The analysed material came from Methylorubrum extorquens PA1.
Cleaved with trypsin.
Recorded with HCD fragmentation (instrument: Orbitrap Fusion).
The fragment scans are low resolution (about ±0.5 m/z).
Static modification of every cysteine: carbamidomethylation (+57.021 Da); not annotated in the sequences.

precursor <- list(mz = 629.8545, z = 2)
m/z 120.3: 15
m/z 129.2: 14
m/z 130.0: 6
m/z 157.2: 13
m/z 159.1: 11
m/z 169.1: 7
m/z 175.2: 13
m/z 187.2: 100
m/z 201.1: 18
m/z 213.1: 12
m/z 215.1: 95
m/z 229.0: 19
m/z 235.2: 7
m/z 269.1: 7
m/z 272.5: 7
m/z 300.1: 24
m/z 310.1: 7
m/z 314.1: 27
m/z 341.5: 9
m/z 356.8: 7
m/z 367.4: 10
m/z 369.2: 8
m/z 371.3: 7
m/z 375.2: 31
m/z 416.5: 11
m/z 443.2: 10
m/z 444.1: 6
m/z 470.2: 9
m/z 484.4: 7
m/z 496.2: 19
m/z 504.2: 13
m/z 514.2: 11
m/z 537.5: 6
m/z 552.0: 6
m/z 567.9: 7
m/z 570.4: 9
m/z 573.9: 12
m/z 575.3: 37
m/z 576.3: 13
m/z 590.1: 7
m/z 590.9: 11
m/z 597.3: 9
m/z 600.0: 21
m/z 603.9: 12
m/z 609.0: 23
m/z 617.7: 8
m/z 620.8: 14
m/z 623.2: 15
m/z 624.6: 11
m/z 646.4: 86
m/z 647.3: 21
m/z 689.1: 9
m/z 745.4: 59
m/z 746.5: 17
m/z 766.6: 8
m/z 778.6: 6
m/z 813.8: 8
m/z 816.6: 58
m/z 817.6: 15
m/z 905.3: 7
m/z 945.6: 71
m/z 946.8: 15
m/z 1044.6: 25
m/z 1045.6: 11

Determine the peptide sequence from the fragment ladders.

The precursor is at m/z 629.8545, its charge is 2+, and its neutral mass is 1257.694 Da.

From the C-terminus, the y series, with water plus one proton (19.018) as its origin:
y1 175.2: +156.2 = R
y3 375.2: +200.0 = a gap that may be A + E, or L/I + S, or T + V (this step gives no order)
y4 504.2: +129.0 = E
y5 575.3: +71.1 = A
y6 646.4: +71.1 = A
y7 745.4: +99.0 = V
y8 816.6: +71.2 = A
y9 945.6: +129.0 = E
y10 1044.6: +99.0 = V
Interval from the last y ion to the full peptide (MH+): 214.1 = a gap that may be D + V, or L/I + T (this step gives no order)

Series: b; read from: N-terminus; start: a proton (1.007):
b2 215.1: +214.1 = a gap that may be D + V, or L/I + T (this step gives no order)
b3 314.1: +99.0 = V
b4 443.2: +129.1 = E
b5 514.2: +71.0 = A

Result: [gap 214.1]VEAVAAE[gap 200.0]R, incomplete where a mass is shown.

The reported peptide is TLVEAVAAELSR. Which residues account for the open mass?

Gap 214.1 -> TL (214.132)
Gap 200.0 -> LS (200.116)
Its calculated mass is 1257.693 Da, and the precursor gives 1257.694.

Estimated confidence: 99%
Assignments: 157.2: y1-H2O, 175.2: y1, 187.2: a2, 215.1: b2, 314.1: b3, 375.2: y3, 443.2: b4, 504.2: y4, 514.2: b5, 575.3: y5, 576.3: y5 isotope, 620.8: p-H2O 2+, 646.4: y6, 647.3: y6 isotope, 745.4: y7, 746.5: y7 isotope, 816.6: y8, 817.6: y8 isotope, 945.6: y9, 1044.6: y10, 1045.6: y10 isotope